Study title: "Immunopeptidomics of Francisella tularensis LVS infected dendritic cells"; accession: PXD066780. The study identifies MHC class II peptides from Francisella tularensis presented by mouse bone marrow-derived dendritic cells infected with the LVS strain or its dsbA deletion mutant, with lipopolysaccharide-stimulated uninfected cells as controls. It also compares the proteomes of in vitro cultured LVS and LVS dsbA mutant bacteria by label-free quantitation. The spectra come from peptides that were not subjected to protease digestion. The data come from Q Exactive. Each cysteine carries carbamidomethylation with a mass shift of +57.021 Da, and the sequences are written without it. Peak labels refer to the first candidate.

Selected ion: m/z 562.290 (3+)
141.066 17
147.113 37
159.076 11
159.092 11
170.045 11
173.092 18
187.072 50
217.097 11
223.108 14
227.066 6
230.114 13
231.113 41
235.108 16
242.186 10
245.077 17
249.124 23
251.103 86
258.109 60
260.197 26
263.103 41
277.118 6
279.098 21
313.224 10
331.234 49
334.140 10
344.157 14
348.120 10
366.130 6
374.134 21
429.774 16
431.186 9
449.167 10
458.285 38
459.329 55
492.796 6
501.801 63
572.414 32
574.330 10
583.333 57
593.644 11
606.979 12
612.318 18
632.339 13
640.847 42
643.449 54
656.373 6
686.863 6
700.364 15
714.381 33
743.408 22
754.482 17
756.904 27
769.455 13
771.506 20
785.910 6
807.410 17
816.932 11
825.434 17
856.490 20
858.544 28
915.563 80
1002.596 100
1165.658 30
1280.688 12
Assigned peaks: 147.113 -> y1, 159.076 -> int(GE-CO), 187.072 -> int(GE), 223.108 -> int(YS-CO), 230.114 -> a3, 235.108 -> int(FD-CO), 242.186 -> y2-H2O, 249.124 -> int(EF-CO), 251.103 -> int(YS), 258.109 -> b3, 260.197 -> y2, 263.103 -> int(FD), 277.118 -> int(EF), 279.098 -> int(DY), 313.224 -> y3-H2O, 331.234 -> y3, 334.140 -> int(GEF), 344.157 -> int(GSQA), 348.120 -> int(DYS-H2O), 366.130 -> int(DYS), 429.774 -> y8++, 449.167 -> int(GEFD), 458.285 -> y9++, 459.329 -> y4, 492.796 -> y10-H2O++, 501.801 -> y10++, 572.414 -> y5, 574.330 -> y11-H2O++, 583.333 -> y11++, 632.339 -> y12-NH3++, 640.847 -> y12++, 643.449 -> y6, 714.381 -> y13++, 754.482 -> y7-NH3, 771.506 -> y7, 807.410 -> y15++, 858.544 -> y8, 915.563 -> y9, 1002.596 -> y10, 1165.658 -> y11, 1280.688 -> y12
Candidate peptides:
  AGEFDYSGSQAIKALK (0.99)
Formula: C75H117N19O25
Theoretical neutral mass: 1683.8468 Da
Explained intensity: 78%
Bonds covered: 14 of 15
From protein: Multifunctional protein CAD (Cad, B2RQC6)
Taxon: Mus musculus
Order taken from the database: G2-E3